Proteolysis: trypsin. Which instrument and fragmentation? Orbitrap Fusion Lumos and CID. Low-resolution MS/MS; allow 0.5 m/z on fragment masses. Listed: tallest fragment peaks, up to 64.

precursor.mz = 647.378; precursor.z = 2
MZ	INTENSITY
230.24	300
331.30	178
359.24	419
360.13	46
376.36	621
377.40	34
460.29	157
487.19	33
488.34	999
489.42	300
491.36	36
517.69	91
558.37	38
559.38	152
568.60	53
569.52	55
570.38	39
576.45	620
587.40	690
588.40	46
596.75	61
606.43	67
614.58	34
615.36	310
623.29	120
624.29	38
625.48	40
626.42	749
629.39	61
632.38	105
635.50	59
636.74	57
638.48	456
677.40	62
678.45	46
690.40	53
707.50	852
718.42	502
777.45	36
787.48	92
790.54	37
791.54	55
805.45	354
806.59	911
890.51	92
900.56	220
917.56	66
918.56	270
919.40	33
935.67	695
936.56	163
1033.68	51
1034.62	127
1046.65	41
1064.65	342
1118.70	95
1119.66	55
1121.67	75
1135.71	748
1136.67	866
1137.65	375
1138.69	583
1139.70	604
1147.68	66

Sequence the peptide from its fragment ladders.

At charge 2+, a precursor m/z of 647.378 gives a neutral mass of 1292.741 Da.

Start at 19.018 (water plus a proton) and follow the y series from the C-terminus:
y1 376.36: +357.34 = K(+229.16)
y3 576.45: +200.09 = tentatively A + E, or L/I + S, or T + V, order unknown
y4 707.50: +131.05 = M
y5 806.59: +99.09 = V
y6 935.67: +129.08 = E
Whole peptide (MH+) minus the last y ion: 358.08 = E with the terminal +229.16

From the N-terminus, the b series, with one proton (1.007) as its origin:
b1 359.24: +358.23 = E with the terminal +229.16
b2 488.34: +129.10 = E
b3 587.40: +99.06 = V
b4 718.42: +131.02 = M
b5 805.45: +87.03 = S
b6 918.56: +113.11 = L/I
What remains between the final b ion and the whole peptide (MH+, less water)? 357.18 = K(+229.16)

The spectrum is assigned to (+229.16)-EEVMSLK(+229.16), calculated mass 1292.742 Da. These steps cannot tell L from I.

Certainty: secure, 99%
Peak identities: 331.30 a1; 359.24 b1; 360.13 b1 isotope; 376.36 y1; 377.40 y1 isotope; 460.29 a2; 488.34 b2; 558.37 y3-H2O; 559.38 a3; 569.52 b3-H2O; 576.45 y3; 587.40 b3; 588.40 b3 isotope; 638.48 prec-H2O++; 707.50 y4; 718.42 b4; 777.45 a5; 787.48 b5-H2O; 805.45 b5; 806.59 y5; 890.51 a6; 900.56 b6-H2O; 917.56 y6-H2O; 918.56 b6; 919.40 b6 isotope; 935.67 y6; 936.56 y6 isotope